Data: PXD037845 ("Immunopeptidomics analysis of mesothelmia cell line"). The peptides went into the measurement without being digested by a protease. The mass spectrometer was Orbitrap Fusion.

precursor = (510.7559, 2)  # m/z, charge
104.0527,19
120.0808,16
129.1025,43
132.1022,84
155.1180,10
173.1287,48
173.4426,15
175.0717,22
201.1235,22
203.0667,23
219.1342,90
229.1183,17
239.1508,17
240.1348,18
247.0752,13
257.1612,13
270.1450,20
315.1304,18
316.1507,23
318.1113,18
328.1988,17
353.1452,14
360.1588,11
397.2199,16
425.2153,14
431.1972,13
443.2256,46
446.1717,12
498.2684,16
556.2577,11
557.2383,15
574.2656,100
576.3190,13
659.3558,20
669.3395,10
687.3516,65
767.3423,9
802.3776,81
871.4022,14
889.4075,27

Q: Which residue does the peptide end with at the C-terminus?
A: L/I = leucine or isoleucine.

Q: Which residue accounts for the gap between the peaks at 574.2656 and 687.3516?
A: The step is 113.0860; leucine or isoleucine (L/I) has residue mass 113.0841 and matches it.

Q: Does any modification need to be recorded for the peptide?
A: No, nothing to report.

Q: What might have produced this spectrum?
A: KQADMLDSL, 99%

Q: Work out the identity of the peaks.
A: y1 = 132.1022; y2 = 219.1342; b2 = 257.1612; b3 = 328.1988; b4 = 443.2256; b5 = 574.2656; b6 = 687.3516; b7 = 802.3776; b8 = 889.4075; y2-H2O = 201.1235; y3-H2O = 316.1507; b2-H2O = 239.1508; b2-NH3 = 240.1348; b4-H2O = 425.2153; b5-H2O = 556.2577; b5-NH3 = 557.2383; b6-H2O = 669.3395; b8-H2O = 871.4022; a6 = 659.3558; internal DS-CO = 175.0717; internal DS = 203.0667; internal LD = 229.1183; internal DM = 247.0752; internal QAD = 315.1304; internal ADM = 318.1113; internal DML = 360.1588; internal ADML = 431.1972; internal QADM = 446.1717; Imm-M = 104.0527

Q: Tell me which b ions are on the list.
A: b2, b3, b4, b5, b6, b7 and b8.

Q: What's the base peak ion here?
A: m/z 574.2656, ion b5, the first 5 residues (KQADM), charge 1+.

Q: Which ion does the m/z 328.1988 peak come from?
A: For m/z 328.1988, the assignment is b3: the first 3 residues (KQA), charge 1+.